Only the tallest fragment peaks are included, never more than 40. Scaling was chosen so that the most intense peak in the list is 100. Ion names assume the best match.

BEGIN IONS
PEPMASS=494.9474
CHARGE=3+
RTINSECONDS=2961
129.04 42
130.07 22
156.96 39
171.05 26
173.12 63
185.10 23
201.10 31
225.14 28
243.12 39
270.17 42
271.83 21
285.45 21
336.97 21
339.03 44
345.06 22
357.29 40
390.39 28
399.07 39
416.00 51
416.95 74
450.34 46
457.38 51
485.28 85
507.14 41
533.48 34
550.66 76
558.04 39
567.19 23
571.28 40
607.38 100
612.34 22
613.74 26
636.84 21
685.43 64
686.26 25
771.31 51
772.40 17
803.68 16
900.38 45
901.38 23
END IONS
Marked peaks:
571.28  y(5)
771.31  y(7)
900.38  y(8)
507.14  y(9) 2+
550.66  y(10) 2+
607.38  y(11) 2+
685.43  y(13) 2+
171.05  b(2)
270.17  b(3)
345.06  y(3)-H2O
772.40  y(7) M+1
901.38  y(8) M+1
Assignment: IGVLSLESLHASTR, very strong
Modified residues: none
Chemical formula: C64H111N19O21
Calculated monoisotopic mass: 1481.8202 Da
Mass error: +0.1 ppm
Share of listed intensity explained: 35%
Bond coverage: 8 of 13
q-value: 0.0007
Species: Homo sapiens
Observed mass: 1481.820 Da

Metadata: Organism of origin: Homo sapiens. Interactome study of the invadopodia scaffold protein TKS5 (SH3PXD2A) in MDA-MB-231 breast cancer cells plated for 90 min on fibrillar type I collagen. Anti-GFP immunoprecipitates from cells stably expressing TKS5-GFP were compared with those from parental cells not expressing TKS5-GFP, in biological triplicate. The sample: strain: MDA-MB-231; material: cell lysate; treatment: plated on fibrillar type I collagen; time: 90 min on collagen; extract: anti-GFP immunoprecipitation (GFP-Trap), on-bead digest. Proteins were cut into peptides with trypsin. The peptide ions were fragmented by HCD; the mass spectrometer was Orbitrap Fusion. Fragments were measured at unit resolution, so match them within 0.5 m/z.